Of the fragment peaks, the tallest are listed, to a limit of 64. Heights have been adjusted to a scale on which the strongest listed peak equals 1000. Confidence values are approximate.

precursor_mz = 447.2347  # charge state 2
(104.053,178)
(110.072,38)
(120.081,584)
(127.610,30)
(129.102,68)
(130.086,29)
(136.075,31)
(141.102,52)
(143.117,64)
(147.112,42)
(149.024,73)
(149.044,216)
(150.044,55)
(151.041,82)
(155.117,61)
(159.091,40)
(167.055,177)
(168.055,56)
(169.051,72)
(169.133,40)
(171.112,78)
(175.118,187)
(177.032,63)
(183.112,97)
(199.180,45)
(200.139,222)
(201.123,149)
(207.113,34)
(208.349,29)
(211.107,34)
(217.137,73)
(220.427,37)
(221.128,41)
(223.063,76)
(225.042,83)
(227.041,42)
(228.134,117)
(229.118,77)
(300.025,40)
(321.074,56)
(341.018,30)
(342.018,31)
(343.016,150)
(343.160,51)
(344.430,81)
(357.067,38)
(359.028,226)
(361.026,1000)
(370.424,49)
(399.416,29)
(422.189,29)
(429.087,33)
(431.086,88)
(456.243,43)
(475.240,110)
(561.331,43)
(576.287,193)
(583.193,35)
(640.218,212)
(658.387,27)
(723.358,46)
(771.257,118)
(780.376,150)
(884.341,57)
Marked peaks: 175.12 y1 +R, 475.24 y3 +WN, 576.29 y4 +T, 723.36 y5 +F, 780.38 y6 +G, 171.11 b2 +LG, 143.12 a2, 120.08 F immonium, 159.09 W immonium
Match: LGFTWNR, fairly high, 85%
Formula: C42H60N12O10
Theoretical neutral mass: 892.4555 Da
Cleavages seen: 5 of 6
Order taken from the database: W5-N6

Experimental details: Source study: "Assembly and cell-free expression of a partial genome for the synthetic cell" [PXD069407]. Sample details: material: cell-free expression reaction (PURE system); time: 16 h at 37 °C; extract: tryptic digest. Protease for the digest: trypsin. The measurements were made on Q Exactive.